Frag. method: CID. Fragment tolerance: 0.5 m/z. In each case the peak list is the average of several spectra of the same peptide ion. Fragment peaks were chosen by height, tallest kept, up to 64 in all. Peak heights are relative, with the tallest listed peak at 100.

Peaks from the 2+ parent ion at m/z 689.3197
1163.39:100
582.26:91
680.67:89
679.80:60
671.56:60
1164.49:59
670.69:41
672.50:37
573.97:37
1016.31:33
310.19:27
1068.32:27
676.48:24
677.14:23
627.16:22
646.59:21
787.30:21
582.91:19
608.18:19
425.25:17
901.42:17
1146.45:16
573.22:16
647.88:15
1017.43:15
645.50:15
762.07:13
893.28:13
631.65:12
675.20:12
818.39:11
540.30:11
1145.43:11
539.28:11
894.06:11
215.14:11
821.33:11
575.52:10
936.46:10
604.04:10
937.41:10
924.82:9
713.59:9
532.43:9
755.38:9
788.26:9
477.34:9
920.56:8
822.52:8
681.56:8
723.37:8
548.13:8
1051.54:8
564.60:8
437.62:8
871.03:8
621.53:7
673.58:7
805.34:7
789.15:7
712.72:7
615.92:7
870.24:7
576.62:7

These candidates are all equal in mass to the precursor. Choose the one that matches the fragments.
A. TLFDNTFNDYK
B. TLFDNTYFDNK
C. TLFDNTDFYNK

A, i.e. TLFDNTFNDYK. Matched b and y ions per candidate: 11 for A, 7 for B and 7 for C.

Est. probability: 0.99
Annotated peaks: b2 (215.14) | y2 (310.19) | y3 (425.25) | b4 (477.34) | y4 (539.28) | y9^2 (582.26) | b6-17 (675.20) | precursor-18^2 (680.67) | y6 (787.30) | y6 iso1 (788.26) | b7-18 (821.33) | y7 (901.42) | b8-17 (936.46) | y8 (1016.31) | y8 iso1 (1017.43) | b9-17 (1051.54) | b9 (1068.32) | y9-18 (1145.43) | y9-17 (1146.45) | y9 (1163.39) | y9 iso1 (1164.49)